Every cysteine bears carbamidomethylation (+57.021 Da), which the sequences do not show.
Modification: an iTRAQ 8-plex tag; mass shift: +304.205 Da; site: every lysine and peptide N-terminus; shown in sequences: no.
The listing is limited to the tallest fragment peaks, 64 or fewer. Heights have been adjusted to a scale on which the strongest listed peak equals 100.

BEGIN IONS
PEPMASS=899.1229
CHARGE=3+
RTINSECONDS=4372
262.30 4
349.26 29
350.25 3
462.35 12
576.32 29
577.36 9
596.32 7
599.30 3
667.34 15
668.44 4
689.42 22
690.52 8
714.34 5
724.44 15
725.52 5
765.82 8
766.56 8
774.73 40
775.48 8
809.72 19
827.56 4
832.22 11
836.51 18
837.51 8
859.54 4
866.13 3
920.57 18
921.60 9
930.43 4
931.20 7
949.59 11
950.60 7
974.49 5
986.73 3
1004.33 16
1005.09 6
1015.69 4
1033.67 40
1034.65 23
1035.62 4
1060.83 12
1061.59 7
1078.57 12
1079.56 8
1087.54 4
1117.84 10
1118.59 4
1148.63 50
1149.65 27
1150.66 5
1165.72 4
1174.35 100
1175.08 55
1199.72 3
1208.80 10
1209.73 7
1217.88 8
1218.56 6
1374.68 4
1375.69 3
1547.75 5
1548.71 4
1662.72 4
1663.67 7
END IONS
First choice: SGFAGPVIDPENEELM(ox)LNISSR, probability 99%
PTMs: oxidation on M16; Formula: C109[13C]7H187N30[15N]O40S; Precursor mass error: -0.3 ppm; Intensity explained: 80%; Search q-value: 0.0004; Protein match: A-kinase anchoring protein 9 (Akap9, A0A0G2K548)
Fragment matches:
| m/z | ion |
|---|---|
| 262.30 | y2 |
| 349.26 | y3 |
| 350.25 | y3 isotope |
| 462.35 | y4 |
| 576.32 | y5 |
| 577.36 | y5 isotope |
| 596.32 | b3 |
| 667.34 | b4 |
| 668.44 | b4 isotope |
| 689.42 | y6 |
| 690.52 | y6 isotope |
| 724.44 | b5 |
| 725.52 | b5 isotope |
| 765.82 | y13-NH3^2 or y13-H2O^2 |
| 774.73 | y13^2 |
| 809.72 | b13^2 |
| 832.22 | y14^2 |
| 836.51 | y7 |
| 837.51 | y7 isotope |
| 920.57 | b7 |
| 921.60 | b7 isotope |
| 930.43 | b15^2 |
| 949.59 | y8 |
| 950.60 | y8 isotope |
| 986.73 | y17^2 |
| 1004.33 | b16^2 |
| 1033.67 | b8 |
| 1034.65 | b8 isotope |
| 1060.83 | b17^2 |
| 1078.57 | y9 |
| 1079.56 | y9 isotope |
| 1117.84 | b18^2 |
| 1148.63 | b9 |
| 1149.65 | b9 isotope |
| 1174.35 | b19^2 |
| 1208.80 | b20-H2O^2 |
| 1217.88 | b20^2 |
| 1374.68 | b11 |
| 1375.69 | b11 isotope |
| 1547.75 | y13 |
| 1548.71 | y13 isotope |
| 1662.72 | y14 |

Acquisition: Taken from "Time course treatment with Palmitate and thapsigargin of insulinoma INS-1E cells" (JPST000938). The sample was taken from Rattus rattus. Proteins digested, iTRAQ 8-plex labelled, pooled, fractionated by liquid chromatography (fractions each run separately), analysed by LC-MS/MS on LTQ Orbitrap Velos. Recorded for this sample: material: INS-1E insulinoma cells; strain: INS-1E. The protease used was trypsin. Note that the data were acquired on LTQ Orbitrap Velos with CID fragmentation. MS2 resolution: low (0.5 m/z tolerance).